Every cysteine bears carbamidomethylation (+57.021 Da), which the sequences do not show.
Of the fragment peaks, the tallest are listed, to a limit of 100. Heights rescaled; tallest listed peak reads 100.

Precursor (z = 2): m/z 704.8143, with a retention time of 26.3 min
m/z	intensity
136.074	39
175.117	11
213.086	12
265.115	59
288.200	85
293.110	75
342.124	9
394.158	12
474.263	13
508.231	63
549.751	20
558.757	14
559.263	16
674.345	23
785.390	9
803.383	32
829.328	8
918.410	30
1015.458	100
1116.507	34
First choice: YETPDEAEADIR
ID confidence: 0.99
Modified residues: none; Formula: C59H89N15O25; Precursor error: -1.0 ppm; Bond coverage: 8 of 11; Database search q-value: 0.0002; Neutral mass: 1407.614 Da; Order not shown by the fragments: Y1-E2, A7-E8, A9-D10
Matched peaks:
- Imm-Y, 136.07
- y1+, 175.12
- internal PD, 213.09
- a2+, 265.12
- y2+, 288.20
- b2+, 293.11
- internal PDE, 342.12
- b3+, 394.16
- y4+, 474.26
- y9++, 508.23
- y10-H2O++, 549.75
- y10++, 558.76
- y10++ isotope, 559.26
- y6+, 674.35
- y7+, 803.38
- y8+, 918.41
- y9+, 1015.46
- y10+, 1116.51

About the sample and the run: Peptides were produced with trypsin as the protease. The measurements used Orbitrap Exploris 480 as the mass spectrometer and HCD for fragmentation.